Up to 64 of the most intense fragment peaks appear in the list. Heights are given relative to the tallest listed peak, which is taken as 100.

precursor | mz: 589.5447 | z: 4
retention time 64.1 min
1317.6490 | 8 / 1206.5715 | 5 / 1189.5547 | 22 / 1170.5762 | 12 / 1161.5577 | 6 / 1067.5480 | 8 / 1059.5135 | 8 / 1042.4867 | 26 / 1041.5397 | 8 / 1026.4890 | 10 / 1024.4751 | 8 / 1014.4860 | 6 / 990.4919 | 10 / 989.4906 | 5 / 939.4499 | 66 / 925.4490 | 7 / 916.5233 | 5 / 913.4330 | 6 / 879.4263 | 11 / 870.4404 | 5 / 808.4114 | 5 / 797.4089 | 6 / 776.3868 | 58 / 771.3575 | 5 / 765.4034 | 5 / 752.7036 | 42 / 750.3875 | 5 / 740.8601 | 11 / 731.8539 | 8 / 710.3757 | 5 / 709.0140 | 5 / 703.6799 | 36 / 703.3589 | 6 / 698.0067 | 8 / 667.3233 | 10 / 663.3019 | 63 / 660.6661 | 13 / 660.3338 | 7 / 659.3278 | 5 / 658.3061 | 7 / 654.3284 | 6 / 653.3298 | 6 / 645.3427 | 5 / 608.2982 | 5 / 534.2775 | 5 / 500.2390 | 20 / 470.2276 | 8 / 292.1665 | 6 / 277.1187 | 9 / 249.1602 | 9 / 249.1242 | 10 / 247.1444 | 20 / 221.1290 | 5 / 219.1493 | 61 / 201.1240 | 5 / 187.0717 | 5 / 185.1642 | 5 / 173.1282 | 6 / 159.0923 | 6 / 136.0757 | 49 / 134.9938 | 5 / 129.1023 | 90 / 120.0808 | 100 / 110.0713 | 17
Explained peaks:
* 500.2390 = y4
* 663.3019 = y5
* 776.3868 = y6
* 939.4499 = y7
* 470.2276 = y7^2
* 1067.5480 = y8
* 534.2775 = y8^2
* 990.4919 = y15^2
* 660.6661 = y15^3
* 703.6799 = y16^3
* 752.7036 = y17^3
* 247.1444 = b2
* 219.1493 = a2
* 249.1242 = int. FE-CO
* 277.1187 = int. FE
* 292.1665 = int. YK
* 110.0713 = imm. H
* 120.0808 = imm. F
* 136.0757 = imm. Y
Proposed peptide: VFEYIRSETYKYLYGRHM
Confidence in the match: 90%
Next best: nothing close
Elemental formula: C110H159N27O29S; Theoretical neutral mass: 2354.1518 Da; Precursor error: -0.9 ppm; Backbone bonds with an ion: 8 of 17; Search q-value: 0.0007; Protein match: Ras suppressor protein 1 (RSU1, Q15404); Protein positions: 233-250; Protein's organism: Homo sapiens; Neutral mass: 2354.150 Da; Residues whose order the peaks leave open: Y4-Y10, G15-M18

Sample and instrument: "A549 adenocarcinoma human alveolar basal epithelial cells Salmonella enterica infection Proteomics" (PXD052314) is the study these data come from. Organisms in this study: Escherichia coli and Homo sapiens. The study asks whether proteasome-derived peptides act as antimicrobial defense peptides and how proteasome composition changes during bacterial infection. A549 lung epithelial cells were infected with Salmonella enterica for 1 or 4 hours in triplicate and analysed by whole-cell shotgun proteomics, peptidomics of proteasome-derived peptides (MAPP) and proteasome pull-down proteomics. Conditions of this sample: strain: A549; material: cells. Take into account that no protease digestion was applied to these peptides. Mass spectrometer: Orbitrap Exploris 480. Fragmentation method: HCD.